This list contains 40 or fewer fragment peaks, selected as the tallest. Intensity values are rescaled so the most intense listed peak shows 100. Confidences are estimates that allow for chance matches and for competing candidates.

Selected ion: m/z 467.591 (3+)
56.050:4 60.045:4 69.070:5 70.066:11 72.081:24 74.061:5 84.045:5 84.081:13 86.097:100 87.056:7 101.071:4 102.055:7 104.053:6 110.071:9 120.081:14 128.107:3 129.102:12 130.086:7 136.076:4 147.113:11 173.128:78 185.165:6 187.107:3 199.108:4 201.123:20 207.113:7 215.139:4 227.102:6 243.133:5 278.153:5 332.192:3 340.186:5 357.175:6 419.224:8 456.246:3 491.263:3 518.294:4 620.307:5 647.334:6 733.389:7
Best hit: TVTPELIEVSGQK (firm)
Theoretical neutral mass: 1399.7559 Da; Bonds covered: 6 of 12; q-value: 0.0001; Observed mass: 1399.751 Da; Residues the ladder does not order: T1-V2, T3-I7, G11-Q12
Peak assignments:
56.050 4 ?
60.045 4 imm(S)
69.070 5 ?
70.066 11 imm(P)
72.081 24 imm(V)
74.061 5 y1²⁺
84.045 5 imm(E-H2O)
84.081 13 imm(K-NH3)
86.097 100 imm(L/I)
87.056 7 ?
101.071 4 imm(Q)
102.055 7 imm(E)
104.053 6 ?
110.071 9 ?
120.081 14 ?
128.107 3 ?
129.102 12 y1-H2O
130.086 7 y1-NH3
136.076 4 ?
147.113 11 y1
173.128 78 a2
185.165 6 ?
187.107 3 internal VS
199.108 4 internal TP
201.123 20 b2
207.113 7 ?
215.139 4 internal EL-CO
227.102 6 internal PE
243.133 5 internal EL
278.153 5 ?
332.192 3 y3
340.186 5 internal PEL
357.175 6 ?
419.224 8 y4
456.246 3 ?
491.263 3 ?
518.294 4 y5
620.307 5 ?
647.334 6 y6
733.389 7 ?

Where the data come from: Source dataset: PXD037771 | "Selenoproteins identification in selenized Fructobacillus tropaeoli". Sample from Fructobacillus tropaeoli. Sample conditions: strain: CRL 2034; material: cell-free extract; medium: MRSf; time: 24 h growth; extract: size-exclusion chromatography selenium peak fraction, trypsin digest. Enzyme used for proteolysis: trypsin. Tandem mass spectra were obtained on Q Exactive HF by means of HCD fragmentation.